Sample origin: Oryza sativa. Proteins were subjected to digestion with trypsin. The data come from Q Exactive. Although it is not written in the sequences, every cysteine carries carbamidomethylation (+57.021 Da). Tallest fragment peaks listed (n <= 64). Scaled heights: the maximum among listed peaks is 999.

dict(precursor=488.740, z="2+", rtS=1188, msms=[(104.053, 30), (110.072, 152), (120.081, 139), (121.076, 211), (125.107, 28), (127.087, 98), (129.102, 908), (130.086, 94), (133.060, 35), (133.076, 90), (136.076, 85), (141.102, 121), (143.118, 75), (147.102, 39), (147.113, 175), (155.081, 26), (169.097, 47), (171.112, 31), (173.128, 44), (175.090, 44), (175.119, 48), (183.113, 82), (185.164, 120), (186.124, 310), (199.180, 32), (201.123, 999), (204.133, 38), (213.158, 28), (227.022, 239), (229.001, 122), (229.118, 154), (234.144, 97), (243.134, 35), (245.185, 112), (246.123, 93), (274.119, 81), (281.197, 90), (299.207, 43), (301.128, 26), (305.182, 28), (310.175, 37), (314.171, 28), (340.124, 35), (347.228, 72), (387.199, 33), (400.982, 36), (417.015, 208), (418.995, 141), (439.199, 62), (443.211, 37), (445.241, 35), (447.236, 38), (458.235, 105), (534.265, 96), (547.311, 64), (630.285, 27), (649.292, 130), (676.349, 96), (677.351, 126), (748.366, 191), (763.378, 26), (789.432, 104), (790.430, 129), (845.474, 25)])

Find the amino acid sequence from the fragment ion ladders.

Precursor m/z 488.740 at 2+ works out to 975.465 Da neutral mass.

y ions read from the C-terminal end; the starting point is water plus a proton (19.018):
y1 147.113: +128.095 = K
y2 310.175: +163.062 = Y
y3 447.236: +137.061 = H
y4 534.265: +87.029 = S
y5 649.292: +115.027 = D
y6 748.366: +99.074 = V
From the last y ion to the intact peptide (MH+): 228.11 = maybe D + L/I, or E + V, or M + P; order not shown

b-ion ladder, read starting at the N-terminus, from a single proton (1.007):
b2 229.118: +228.111 = maybe D + L/I, or E + V, or M + P; order not shown
b4 443.211: +214.093 = maybe D + V; order not shown

Together the steps give <gap 228.111>VDSHYK, with each open stretch written as its mass.

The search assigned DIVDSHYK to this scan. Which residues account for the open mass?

The gap of 228.111 is DI, calculated 228.111.
Calculated mass 975.466 Da; observed 975.465 Da.

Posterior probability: 99%
Peak labels: 110.072 (imm H), 129.102 (y_1-H2O), 130.086 (y_1-NH3), 136.076 (imm Y), 147.113 (y_1), 201.123 (a_2), 229.118 (b_2), 310.175 (y_2), 340.124 (int. DSH), 443.211 (b_4), 447.236 (y_3), 534.265 (y_4), 649.292 (y_5), 748.366 (y_6)